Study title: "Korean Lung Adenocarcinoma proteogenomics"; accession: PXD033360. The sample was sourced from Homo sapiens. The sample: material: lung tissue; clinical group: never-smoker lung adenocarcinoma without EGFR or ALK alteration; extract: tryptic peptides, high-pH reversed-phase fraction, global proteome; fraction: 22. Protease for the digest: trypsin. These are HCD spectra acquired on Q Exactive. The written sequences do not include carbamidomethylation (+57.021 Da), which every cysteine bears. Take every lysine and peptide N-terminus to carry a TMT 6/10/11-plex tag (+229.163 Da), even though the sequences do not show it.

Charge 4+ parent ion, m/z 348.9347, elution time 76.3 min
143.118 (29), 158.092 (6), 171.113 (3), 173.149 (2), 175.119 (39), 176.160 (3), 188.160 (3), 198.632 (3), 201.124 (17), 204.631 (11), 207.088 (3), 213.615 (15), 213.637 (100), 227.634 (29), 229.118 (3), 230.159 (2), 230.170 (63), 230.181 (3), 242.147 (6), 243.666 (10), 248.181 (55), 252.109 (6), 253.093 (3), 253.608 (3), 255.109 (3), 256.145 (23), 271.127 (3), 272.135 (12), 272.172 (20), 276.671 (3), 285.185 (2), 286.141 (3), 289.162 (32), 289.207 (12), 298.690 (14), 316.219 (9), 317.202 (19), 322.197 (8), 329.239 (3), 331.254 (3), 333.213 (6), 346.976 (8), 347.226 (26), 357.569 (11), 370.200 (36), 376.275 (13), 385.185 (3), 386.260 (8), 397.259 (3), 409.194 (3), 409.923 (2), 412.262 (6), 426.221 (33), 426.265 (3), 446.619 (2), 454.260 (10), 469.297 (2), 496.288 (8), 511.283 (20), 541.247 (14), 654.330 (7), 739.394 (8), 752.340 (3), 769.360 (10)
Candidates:
- SHGIDLDHNR (very high, 99%)
PTMs: only the fixed ones
Mass error: -0.8 ppm
Source protein: Structural maintenance of chromosomes protein 4 (SMC4, Q9NTJ3)
Taxon: Homo sapiens
Peak annotations:
143.12 → int. GI-CO
158.09 → y1-NH3
171.11 → int. GI
175.12 → y1
201.12 → int. ID-CO
213.62 → y3²⁺
227.63 → b2²⁺
229.12 → int. ID
230.17 → tag ion
252.11 → int. HN
253.09 → int. DH
256.15 → b3²⁺
271.13 → y4²⁺
272.14 → y2-NH3
286.14 → int. GID
289.16 → y2
289.21 → a1
317.20 → b1
370.20 → b5²⁺
385.19 → y6²⁺
409.19 → y3-NH3
426.22 → y3
426.27 → a2
454.26 → b2
511.28 → b3
541.25 → y4
654.33 → y5
739.39 → b5
769.36 → y6